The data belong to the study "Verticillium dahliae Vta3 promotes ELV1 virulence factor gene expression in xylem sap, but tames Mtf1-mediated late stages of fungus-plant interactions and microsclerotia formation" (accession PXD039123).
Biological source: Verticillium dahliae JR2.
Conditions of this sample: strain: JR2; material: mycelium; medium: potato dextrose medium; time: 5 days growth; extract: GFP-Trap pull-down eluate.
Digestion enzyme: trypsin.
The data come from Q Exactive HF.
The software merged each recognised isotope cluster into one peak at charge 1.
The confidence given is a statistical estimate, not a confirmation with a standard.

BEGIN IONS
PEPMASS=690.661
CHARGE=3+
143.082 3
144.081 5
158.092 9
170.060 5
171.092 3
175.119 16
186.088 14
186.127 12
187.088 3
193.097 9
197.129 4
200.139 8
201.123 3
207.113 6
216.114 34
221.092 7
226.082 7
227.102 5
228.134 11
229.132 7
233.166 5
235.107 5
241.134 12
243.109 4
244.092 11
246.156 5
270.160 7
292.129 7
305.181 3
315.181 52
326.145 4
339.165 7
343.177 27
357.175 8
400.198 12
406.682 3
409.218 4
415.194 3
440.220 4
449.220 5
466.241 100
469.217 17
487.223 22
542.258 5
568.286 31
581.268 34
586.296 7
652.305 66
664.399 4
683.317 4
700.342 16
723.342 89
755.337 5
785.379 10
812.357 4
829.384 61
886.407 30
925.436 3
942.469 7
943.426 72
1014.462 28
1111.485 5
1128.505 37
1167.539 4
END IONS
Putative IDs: {"[+57.0215]-WVGSVNELNAGYAADGYAR": 0.40}
Measured neutral mass: 2068.961 Da
Fragment ions:
* 175.119 = y1
* 246.156 = y2
* 409.218 = y3
* 466.241 = y4
* 581.268 = y5
* 652.305 = y6
* 723.342 = y7
* 886.407 = y8
* 943.426 = y9
* 1014.462 = y10
* 1128.505 = y11
* 343.177 = b2
* 400.198 = b3
* 586.296 = b5
* 700.342 = b6
* 829.384 = b7
* 942.469 = b8
* 158.092 = y1-NH3
* 229.132 = y2-NH3
* 1111.485 = y11-NH3
* 469.217 = b4-H2O
* 568.286 = b5-H2O
* 683.317 = b6-NH3
* 812.357 = b7-NH3
* 925.436 = b8-NH3
* 1167.539 = b11-NH3
* 216.114 = a1
* 315.181 = a2
* 143.082 = int AA
* 186.088 = int NA
* 193.097 = int GY-CO
* 200.139 = int LN-CO
* 207.113 = int YA-CO
* 221.092 = int GY
* 226.082 = int NE-H2O
* 228.134 = int LN
* 235.107 = int YA
* 243.109 = int NAG
* 244.092 = int NE
* 292.129 = int AGY
* 339.165 = int NEL-H2O
* 357.175 = int NEL